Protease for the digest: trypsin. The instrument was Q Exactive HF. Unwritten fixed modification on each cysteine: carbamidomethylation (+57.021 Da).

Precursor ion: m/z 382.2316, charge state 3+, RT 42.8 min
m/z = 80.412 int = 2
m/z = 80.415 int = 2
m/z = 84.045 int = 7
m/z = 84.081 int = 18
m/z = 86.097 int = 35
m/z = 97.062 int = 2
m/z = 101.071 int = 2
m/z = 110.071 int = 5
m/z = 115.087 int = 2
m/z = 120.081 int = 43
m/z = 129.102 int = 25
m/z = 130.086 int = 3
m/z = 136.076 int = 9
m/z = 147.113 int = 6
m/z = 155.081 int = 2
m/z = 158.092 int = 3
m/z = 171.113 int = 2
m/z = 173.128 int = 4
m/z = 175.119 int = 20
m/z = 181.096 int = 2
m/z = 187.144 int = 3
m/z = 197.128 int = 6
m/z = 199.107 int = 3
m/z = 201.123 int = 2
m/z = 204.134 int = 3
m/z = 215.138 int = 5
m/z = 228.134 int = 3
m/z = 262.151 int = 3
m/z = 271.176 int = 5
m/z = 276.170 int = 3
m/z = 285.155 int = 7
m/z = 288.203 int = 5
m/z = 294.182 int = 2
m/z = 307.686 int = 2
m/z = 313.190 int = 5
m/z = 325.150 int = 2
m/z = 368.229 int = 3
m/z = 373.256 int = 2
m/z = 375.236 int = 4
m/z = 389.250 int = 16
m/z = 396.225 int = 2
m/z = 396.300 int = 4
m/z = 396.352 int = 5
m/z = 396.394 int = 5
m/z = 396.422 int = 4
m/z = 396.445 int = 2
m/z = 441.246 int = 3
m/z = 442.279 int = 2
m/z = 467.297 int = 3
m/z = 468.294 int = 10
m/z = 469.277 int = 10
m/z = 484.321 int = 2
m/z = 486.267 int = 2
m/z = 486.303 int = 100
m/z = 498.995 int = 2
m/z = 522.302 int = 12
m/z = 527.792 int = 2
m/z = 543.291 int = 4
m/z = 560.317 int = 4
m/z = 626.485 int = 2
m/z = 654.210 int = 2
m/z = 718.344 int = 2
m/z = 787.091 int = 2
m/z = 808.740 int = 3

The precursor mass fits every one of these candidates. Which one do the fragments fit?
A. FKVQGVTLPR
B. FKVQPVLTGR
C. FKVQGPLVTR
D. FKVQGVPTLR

FKVQGVPTLR, listed as D. How many b and y ions does each candidate match? 5 for A, 3 for B, 4 for C and 7 for D.

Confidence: almost certain
What each peak is: 175.119 is y1, 288.203 is y2, 389.250 is y3, 486.303 is y4, 276.170 is b2, 375.236 is b3, 560.317 is b5, 158.092 is y1-NH3, 271.176 is y2-NH3, 468.294 is y4-H2O, 469.277 is y4-NH3, 313.190 is y6-NH3(2+), 486.267 is b4-NH3, 543.291 is b5-NH3, 171.113 is int PT-CO, 181.096 is int PT-H2O, 187.144 is int TL-CO, 197.128 is int VP, 199.107 is int PT, 215.138 is int TL, 228.134 is int VQ, 285.155 is int VQG, 84.045 is immonium Q-NH3, 84.081 is immonium K-NH3, 86.097 is immonium L/I, 101.071 is immonium Q, 120.081 is immonium F